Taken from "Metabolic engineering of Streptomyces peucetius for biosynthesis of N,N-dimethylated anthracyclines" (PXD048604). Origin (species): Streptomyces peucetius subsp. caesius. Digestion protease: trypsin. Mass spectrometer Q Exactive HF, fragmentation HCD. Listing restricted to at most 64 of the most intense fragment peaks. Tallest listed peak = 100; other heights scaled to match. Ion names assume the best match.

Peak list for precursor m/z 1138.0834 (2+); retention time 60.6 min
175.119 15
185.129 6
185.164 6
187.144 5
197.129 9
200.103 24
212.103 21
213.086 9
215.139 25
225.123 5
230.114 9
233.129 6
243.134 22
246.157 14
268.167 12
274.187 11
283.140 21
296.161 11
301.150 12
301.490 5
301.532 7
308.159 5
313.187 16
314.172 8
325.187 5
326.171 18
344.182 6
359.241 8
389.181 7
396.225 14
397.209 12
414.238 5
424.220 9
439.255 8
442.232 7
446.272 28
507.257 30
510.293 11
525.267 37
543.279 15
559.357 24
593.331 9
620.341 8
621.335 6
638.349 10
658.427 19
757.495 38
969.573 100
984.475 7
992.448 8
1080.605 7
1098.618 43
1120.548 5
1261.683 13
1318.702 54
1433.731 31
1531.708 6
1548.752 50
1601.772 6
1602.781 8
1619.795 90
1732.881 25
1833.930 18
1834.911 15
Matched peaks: 175.119 [y1 +R], 246.157 [y2 +A], 359.241 [y3 +I], 446.272 [y4 +S], 559.357 [y5 +L], 658.427 [y6 +V], 757.495 [y7 +V], 969.573 [y9 +PD], 1098.618 [y10 +E], 1261.683 [y11 +Y], 1318.702 [y12 +G], 1433.731 [y13 +D], 1548.752 [y14 +D], 1619.795 [y15 +A], 1732.881 [y16 +I], 1833.930 [y17 +T], 243.134 [b2 +EL], 314.172 [b3 +A], 442.232 [b4 +Q], 543.279 [b5 +T], 1080.605 [y10-H2O], 1601.772 [y15-H2O], 1602.781 [y15-NH3], 225.123 [b2-H2O], 296.161 [b3-H2O], 424.220 [b4-H2O], 525.267 [b5-H2O], 638.349 [b6-H2O], 215.139 [a2], 414.238 [a4], 185.129 [int(LA)], 200.103 [int(AQ)], 212.103 [int(QT-H2O)], 213.086 [int(PD)], 230.114 [int(QT)], 283.140 [int(AQT-H2O)], 301.150 [int(AQT)], 313.187 [int(LAQ)]
Rank 1: ELAQTIADDGYEPDVVLSIAR
Reliability: 0.99
Molecular formula: C99H159N25O36
Theoretical neutral mass: 2274.1380 Da
Precursor error: +6.3 ppm
Bond coverage: 18 of 20
Source protein: Phosphoribosyltransferase (OGH68_19510, A0ABY6I8W2)
Species: Streptomyces peucetius
Observed mass: 2274.152 Da
Residues whose order the peaks leave open: E1-L2, P13-D14